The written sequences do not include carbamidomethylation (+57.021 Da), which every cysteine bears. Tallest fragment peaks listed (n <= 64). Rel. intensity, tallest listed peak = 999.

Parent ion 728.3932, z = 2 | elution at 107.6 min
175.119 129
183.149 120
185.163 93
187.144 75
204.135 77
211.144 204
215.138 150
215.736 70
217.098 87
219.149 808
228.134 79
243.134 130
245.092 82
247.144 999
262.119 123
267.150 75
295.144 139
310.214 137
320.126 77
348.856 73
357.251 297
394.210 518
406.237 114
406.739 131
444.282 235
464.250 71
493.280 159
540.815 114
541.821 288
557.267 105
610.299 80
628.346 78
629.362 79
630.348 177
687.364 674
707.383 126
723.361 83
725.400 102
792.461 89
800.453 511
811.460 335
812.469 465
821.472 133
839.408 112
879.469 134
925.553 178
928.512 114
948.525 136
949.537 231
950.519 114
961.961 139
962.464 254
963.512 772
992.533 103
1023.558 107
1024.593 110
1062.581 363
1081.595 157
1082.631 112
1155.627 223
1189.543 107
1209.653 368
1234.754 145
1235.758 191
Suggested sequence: VFFVYIGGESPLK
P(correct): 0.99
PTMs: none | Chemical formula: C72H106N14O18 | Precursor mass error: -6.3 ppm | Matched intensity: 51% | Bonds covered: 8 of 12 | Source protein: protein disulfide-isomerase (Tmx3, A0A9J7FHT2) | Residues: 181-193 | Observed mass: 1454.772 Da
Annotated peaks: 183.15 is int PL-28, 211.14 is int PL, 219.15 is a2, 228.13 is int IGG, 247.14 is b2, 267.15 is int FF-28, 295.14 is int FF, 357.25 is y3, 394.21 is b3, 444.28 is y4, 493.28 is b4, 630.35 is y6, 687.36 is y7, 800.45 is y8, 963.51 is y9, 1062.58 is y10, 1209.65 is y11

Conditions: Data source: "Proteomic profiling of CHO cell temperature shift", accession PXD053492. Sample organism: Cricetulus griseus. The sample: strain: CHO-K1 (monoclonal antibody producing); material: cells; medium: SFM-II; treatment: 37 °C (no shift). The peptides come from proteins digested with trypsin. Instrument used: Orbitrap Eclipse. Fragmentation used: HCD.